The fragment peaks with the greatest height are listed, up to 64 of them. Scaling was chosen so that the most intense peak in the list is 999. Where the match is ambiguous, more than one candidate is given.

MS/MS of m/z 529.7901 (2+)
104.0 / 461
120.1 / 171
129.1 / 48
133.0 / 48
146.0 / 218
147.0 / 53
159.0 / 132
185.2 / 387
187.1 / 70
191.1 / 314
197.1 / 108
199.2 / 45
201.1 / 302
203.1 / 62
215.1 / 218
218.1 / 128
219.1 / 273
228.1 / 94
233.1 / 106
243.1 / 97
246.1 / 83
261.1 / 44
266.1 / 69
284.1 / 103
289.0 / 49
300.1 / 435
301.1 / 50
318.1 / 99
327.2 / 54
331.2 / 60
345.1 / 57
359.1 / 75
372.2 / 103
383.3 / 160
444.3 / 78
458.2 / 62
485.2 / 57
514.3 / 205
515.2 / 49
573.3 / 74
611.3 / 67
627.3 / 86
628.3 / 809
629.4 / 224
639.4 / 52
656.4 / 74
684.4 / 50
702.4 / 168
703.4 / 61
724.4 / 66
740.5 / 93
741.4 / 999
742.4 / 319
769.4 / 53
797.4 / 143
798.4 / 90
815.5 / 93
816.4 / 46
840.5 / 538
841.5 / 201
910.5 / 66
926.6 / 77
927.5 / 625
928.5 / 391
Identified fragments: 185.2 y1, 191.1 a2, 201.1 b2-H2O, 219.1 b2, 266.1 y2-H2O, 284.1 y2, 300.1 b3-H2O, 318.1 b3, 383.3 y3, 514.3 y4, 515.2 y4 isotope, 611.3 y5-NH3, 628.3 y5, 629.4 y5 isotope, 724.4 y6-NH3, 741.4 y6, 742.4 y6 isotope, 840.5 y7, 841.5 y7 isotope, 910.5 y8-NH3, 927.5 y8, 928.5 y8 isotope
Peptide: MSVLNMVVR(+10) 99%
Modifications: a heavy SILAC label on R9
Theoretical neutral mass: 1057.5652 Da
Mass error: +0.4 ppm
From protein: Pre-rRNA-processing protein TSR1 homolog (TSR1, Q2NL82)
Observed mass: 1057.566 Da

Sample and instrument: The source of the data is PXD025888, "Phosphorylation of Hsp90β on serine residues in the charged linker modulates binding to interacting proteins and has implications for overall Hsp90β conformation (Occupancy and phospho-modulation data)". The origin of the sample is Homo sapiens. Acquisition was done on Orbitrap Fusion. Fragment masses are of low resolution, good to about 0.5 m/z.